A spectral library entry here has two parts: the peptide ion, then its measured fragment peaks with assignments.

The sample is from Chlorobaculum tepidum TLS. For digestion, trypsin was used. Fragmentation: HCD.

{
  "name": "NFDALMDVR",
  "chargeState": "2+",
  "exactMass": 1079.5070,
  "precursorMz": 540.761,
  "mass": [819.402, 274.187, 234.124, 704.376, 976.456, 200.139, 633.338, 520.255, 262.119, 217.097, 789.424, 853.424, 245.092, 377.146, 887.516, 389.215, 687.439, 265.118, 228.134, 742.409, 197.129, 183.076, 816.482, 244.165, 300.156, 183.113, 465.245, 185.128, 343.093, 276.134, 263.103, 215.138, 360.120, 293.113, 334.140, 404.145, 503.228, 966.472, 712.308, 819.313],
  "intensity": [100, 97, 73, 54, 36, 28, 26, 24, 21, 18, 17, 16, 15, 12, 10, 10, 9, 9, 8, 7, 7, 7, 7, 7, 7, 6, 6, 6, 6, 6, 6, 5, 5, 5, 5, 5, 5, 5, 5, 4],
  "annotation": ["y7", "y2", "a2", "y6", "", "", "y5", "y4", "b2", "", "", "", "b2-NH3", "b3", "", "y3", "", "", "", "", "", "", "", "", "internal DAL", "", "", "internal AL", "", "", "internal FD", "", "b3-NH3", "", "internal FDA", "", "y4-NH3", "y8", "", ""]
}
Probability correct: 99%

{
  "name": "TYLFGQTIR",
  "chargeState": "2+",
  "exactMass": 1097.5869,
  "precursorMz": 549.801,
  "mass": [237.123, 721.401, 834.485, 265.118, 574.333, 233.165, 187.144, 249.087, 378.203, 249.160, 261.160, 192.102, 272.135, 215.139, 288.203, 532.287, 218.150, 1002.364, 517.311, 817.448, 541.269, 180.102, 716.370, 193.097, 837.427, 1002.212, 377.846, 572.315, 185.165, 289.161, 522.784, 201.124, 569.290, 277.155, 187.594, 389.249, 242.148, 214.994, 286.016, 211.368],
  "intensity": [100, 79, 77, 42, 36, 11, 10, 9, 8, 7, 6, 6, 5, 5, 5, 4, 4, 4, 4, 4, 4, 4, 4, 3, 3, 3, 3, 3, 3, 3, 3, 3, 3, 3, 3, 3, 3, 3, 3, 3],
  "annotation": ["a2", "y6", "y7", "b2", "y5", "internal LF-CO", "internal TI-CO", "", "b3", "internal YL-CO", "internal LF", "", "", "internal TI", "y2", "", "", "", "y4", "", "", "", "", "", "", "", "", "", "", "", "", "", "", "internal YL", "", "y3", "", "", "", ""]
}
Probability correct: 99%

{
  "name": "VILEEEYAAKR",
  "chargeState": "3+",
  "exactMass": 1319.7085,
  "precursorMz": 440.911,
  "mass": [185.165, 866.436, 215.139, 608.351, 737.394, 445.288, 183.149, 995.478, 243.134, 333.718, 352.162, 374.251, 489.238, 213.159, 391.232, 187.144, 529.372, 199.180, 253.093, 233.128, 209.103, 416.287, 693.356, 666.429, 781.458, 259.092, 317.219, 231.098, 424.716, 241.082, 580.273, 721.387, 360.195, 366.178, 465.243, 944.445, 227.175, 642.371, 211.144, 260.197],
  "intensity": [100, 80, 62, 45, 43, 41, 40, 40, 31, 30, 28, 23, 21, 20, 19, 19, 19, 18, 17, 16, 16, 15, 15, 15, 15, 14, 14, 13, 13, 12, 12, 12, 11, 10, 10, 10, 10, 10, 10, 10],
  "annotation": ["a2", "y7", "internal LE-CO", "y5", "y6", "y4", "", "y8", "internal LE", "", "", "y3", "y8-H2O 2+", "b2", "", "", "", "internal IL-CO", "", "", "", "", "", "", "", "internal EE", "", "internal EE-CO", "y7-H2O 2+", "internal EE-H2O", "", "", "y6-H2O 2+", "", "", "", "internal IL", "", "", ""]
}
Probability correct: 99%

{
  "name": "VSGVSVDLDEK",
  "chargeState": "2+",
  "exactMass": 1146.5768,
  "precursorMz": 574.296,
  "mass": [805.394, 1048.516, 961.484, 315.167, 226.119, 216.098, 187.108, 619.294, 244.129, 504.267, 276.156, 315.203, 260.197, 718.362, 391.183, 258.145, 359.266, 302.135, 904.461, 1030.506, 313.151, 428.251, 530.246, 412.220, 216.134, 344.145, 240.134, 787.381, 229.118, 331.161, 297.192, 554.280, 454.230, 298.123, 297.119, 343.198, 242.186, 400.257, 288.203, 1058.497],
  "intensity": [100, 64, 59, 46, 40, 39, 38, 31, 25, 24, 23, 22, 21, 20, 18, 14, 14, 12, 11, 7, 7, 7, 6, 6, 6, 6, 5, 5, 5, 4, 4, 4, 4, 3, 3, 3, 3, 3, 3, 3],
  "annotation": ["y7", "y10", "y9", "", "b3-H2O", "", "b2", "y5", "b3", "y4", "y2", "a4", "", "y6", "y3", "y2-H2O", "", "internal SVD", "y8", "y10-H2O", "", "", "", "b5-H2O", "a3", "internal DLD", "", "y7-H2O", "internal DL", "internal SGVS", "", "", "", "", "", "b4", "", "", "", ""]
}
Probability correct: 99%